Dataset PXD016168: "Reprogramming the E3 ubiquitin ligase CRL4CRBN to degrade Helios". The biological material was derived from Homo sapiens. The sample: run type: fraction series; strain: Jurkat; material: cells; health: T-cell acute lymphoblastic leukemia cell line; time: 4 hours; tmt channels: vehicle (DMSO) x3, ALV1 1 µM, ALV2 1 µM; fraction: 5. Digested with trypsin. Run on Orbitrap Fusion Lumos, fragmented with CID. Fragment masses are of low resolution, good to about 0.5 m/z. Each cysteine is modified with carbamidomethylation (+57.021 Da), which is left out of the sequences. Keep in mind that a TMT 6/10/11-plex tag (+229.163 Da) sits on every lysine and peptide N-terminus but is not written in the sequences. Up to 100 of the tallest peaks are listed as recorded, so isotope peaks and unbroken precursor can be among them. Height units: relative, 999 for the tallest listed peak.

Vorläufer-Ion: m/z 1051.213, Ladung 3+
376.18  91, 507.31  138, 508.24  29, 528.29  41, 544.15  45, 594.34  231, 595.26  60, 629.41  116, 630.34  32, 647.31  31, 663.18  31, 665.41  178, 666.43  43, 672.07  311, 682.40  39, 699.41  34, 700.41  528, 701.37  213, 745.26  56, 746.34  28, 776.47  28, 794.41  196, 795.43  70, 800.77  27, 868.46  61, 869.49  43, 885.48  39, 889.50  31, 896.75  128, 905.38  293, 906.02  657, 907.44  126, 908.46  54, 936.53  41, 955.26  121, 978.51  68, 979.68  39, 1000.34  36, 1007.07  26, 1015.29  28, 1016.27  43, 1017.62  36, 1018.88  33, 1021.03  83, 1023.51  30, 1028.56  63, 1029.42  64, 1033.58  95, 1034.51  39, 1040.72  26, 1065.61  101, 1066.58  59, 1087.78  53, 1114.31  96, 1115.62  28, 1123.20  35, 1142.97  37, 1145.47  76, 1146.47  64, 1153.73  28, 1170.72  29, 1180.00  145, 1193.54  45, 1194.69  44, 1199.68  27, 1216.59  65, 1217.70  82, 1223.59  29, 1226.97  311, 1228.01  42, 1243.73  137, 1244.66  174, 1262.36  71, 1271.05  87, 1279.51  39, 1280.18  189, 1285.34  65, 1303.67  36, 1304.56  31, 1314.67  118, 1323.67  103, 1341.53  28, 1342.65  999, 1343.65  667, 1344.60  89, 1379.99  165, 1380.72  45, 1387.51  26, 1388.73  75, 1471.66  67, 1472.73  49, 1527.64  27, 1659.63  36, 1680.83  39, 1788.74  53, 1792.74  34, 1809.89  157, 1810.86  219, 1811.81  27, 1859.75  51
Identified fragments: 376.18 [y1]; 507.31 [y2]; 594.34 [y3]; 665.41 [y4]; 794.41 [y5]; 907.44 [y6]; 978.51 [y7]; 1065.61 [y8]; 1193.54 [y9]; 1471.66 [y11]; 1809.89 [y14]; 905.38 [y14(2+)]; 955.26 [y15(2+)]; 1226.97 [y20(2+)]; 1262.36 [y21(2+)]; 528.29 [b3]; 629.41 [b4]; 700.41 [b5]; 868.46 [b7]; 1028.56 [b8]; 1115.62 [b9]; 1243.73 [b10]; 1342.65 [b11]; 672.07 [b11(2+)]; 1680.83 [b14]; 1123.20 [b19(2+)]; 1180.00 [b20(2+)]; 1388.73 [b24(2+)]; 776.47 [y5-H2O]; 1217.70 [y20-H2O(2+)]; 682.40 [b5-H2O]; 1114.31 [b19-H2O(2+)]; 508.24 [y2 13C]; 595.26 [y3 13C]; 630.34 [b4 13C]; 666.43 [y4 13C]; 701.37 [b5 13C]; 795.43 [y5 13C]; 869.49 [b7 13C]; 908.46 [y6 13C]; 979.68 [y7 13C]; 1066.58 [y8 13C]; 1343.65 [b11 13C]; 1472.73 [y11 13C]; 1810.86 [y14 13C]
Proposed sequence: GQLTAPACSQVPLQDYQSALEASMK
Assignment confidence: 99%
Modified residues: only the fixed ones
Calculated monoisotopic mass: 3150.6095 Da
Explained intensity: 65%
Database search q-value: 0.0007
Protein match: Enoyl-[acyl-carrier-protein] reductase, mitochondrial (MECR, Q9BV79)
Measured neutral mass: 3150.617 Da
Order taken from the database: G1-L3, P6-A7, P12-Q14, D15-Y16